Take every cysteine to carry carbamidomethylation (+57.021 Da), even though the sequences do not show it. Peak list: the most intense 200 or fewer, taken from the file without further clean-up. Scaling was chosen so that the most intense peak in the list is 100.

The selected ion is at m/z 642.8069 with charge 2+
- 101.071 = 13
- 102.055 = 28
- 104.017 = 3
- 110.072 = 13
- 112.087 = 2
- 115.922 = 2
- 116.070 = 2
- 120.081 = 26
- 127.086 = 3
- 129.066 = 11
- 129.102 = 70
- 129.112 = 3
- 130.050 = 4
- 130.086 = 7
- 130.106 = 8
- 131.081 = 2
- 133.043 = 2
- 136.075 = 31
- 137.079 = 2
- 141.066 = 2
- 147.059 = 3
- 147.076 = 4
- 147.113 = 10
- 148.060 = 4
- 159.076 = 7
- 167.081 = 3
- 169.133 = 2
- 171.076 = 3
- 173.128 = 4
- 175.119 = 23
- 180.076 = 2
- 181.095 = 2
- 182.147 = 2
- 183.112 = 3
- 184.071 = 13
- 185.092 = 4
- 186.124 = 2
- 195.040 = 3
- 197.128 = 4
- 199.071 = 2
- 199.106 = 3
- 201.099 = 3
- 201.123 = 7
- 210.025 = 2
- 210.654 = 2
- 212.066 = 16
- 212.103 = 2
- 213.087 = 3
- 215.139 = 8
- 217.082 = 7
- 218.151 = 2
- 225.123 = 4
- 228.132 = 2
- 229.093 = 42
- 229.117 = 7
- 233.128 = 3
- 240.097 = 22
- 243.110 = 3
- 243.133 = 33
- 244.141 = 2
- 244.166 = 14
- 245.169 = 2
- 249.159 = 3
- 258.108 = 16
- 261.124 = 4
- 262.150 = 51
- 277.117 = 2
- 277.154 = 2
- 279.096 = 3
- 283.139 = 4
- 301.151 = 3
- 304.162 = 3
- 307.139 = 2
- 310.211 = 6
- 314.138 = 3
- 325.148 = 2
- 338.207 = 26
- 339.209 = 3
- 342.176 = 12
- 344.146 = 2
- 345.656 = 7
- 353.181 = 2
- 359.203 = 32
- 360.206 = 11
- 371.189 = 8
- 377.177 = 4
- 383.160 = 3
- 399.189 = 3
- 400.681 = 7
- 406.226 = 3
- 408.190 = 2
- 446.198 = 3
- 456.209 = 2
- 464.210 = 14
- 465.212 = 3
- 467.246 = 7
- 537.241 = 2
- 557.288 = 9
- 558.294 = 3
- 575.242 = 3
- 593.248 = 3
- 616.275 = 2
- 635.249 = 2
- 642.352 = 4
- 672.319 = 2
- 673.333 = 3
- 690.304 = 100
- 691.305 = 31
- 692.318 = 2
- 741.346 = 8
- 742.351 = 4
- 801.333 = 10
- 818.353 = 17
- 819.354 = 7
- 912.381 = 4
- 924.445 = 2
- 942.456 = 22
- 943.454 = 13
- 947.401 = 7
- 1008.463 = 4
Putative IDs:
* (pyro)-QLLEQPESDSR (prob. 0.99)
PTMs: cyclisation to pyroglutamate on the N-terminus | Elemental formula: C53H85N15O22 | Precursor mass error: -0.1 ppm | Intensity explained: 36% | Bonds covered: 9 of 10 | Residues whose order the peaks leave open: Q1-L2
Assigned peaks:
m/z 175.119: y1 +R
m/z 262.150: y2 +S
m/z 377.177: y3 +D
m/z 464.210: y4 +S
m/z 593.248: y5 +E
m/z 690.304: y6 +P
m/z 345.656: y6^2+
m/z 947.401: y8 +EQ
m/z 225.123: b2 +(pyro)-QL
m/z 338.207: b3 +L
m/z 467.246: b4 +E
m/z 244.141: y2-H2O
m/z 446.198: y4-H2O
m/z 575.242: y5-H2O
m/z 801.333: y7-NH3
m/z 400.681: y7-H2O^2+
m/z 197.128: a2
m/z 310.211: a3
m/z 353.181: int. LEQ-H2O
m/z 371.189: int. LEQ
m/z 101.071: imm(Q)
m/z 102.055: imm(E)
m/z 112.087: imm(R-NH3)
m/z 129.112: imm(R)
m/z 339.209: b3 isotope
m/z 465.212: y4 isotope
m/z 691.305: y6 isotope

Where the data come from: The sample comes from Homo sapiens. Sample conditions: run type: fraction series; material: post-mortem brain tissue; clinical group: dementia; fraction: ERLIC fraction 18. The peptides result from digestion with trypsin. These are HCD spectra.